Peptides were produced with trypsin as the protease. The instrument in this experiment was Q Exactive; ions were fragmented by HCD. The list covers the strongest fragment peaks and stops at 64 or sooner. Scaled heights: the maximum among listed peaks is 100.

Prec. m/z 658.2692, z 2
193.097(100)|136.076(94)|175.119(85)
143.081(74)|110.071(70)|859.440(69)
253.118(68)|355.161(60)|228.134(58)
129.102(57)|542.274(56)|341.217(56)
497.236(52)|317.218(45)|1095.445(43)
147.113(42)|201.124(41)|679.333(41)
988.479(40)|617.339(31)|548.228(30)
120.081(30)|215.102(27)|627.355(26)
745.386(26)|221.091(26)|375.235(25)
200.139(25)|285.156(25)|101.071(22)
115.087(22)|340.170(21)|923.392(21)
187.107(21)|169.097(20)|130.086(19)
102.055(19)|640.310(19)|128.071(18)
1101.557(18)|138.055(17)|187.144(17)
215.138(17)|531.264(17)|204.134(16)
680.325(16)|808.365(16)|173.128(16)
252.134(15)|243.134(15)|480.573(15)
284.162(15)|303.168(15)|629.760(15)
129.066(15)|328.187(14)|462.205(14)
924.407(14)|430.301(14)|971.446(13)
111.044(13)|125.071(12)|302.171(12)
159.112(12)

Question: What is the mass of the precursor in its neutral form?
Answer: With 1.00728 as the proton mass, (m/z − 1.00728) × 2 = 1314.524 Da.

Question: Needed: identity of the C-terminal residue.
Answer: Arginine [R].

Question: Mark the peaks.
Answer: 175.119 is y1; 542.274 is y4; 679.333 is y5; 340.170 is y5 2+; 808.365 is y6; 923.392 is y7; 462.205 is y7 2+; 1095.445 is y9; 548.228 is y9 2+; 629.760 is y10 2+; 221.091 is b2; 193.097 is a2; 102.055 is Imm-E; 110.071 is Imm-H; 120.081 is Imm-F; 136.076 is Imm-Y

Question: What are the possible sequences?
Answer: GYGDN(+0.98)EHGFYR
Posterior probability: 99%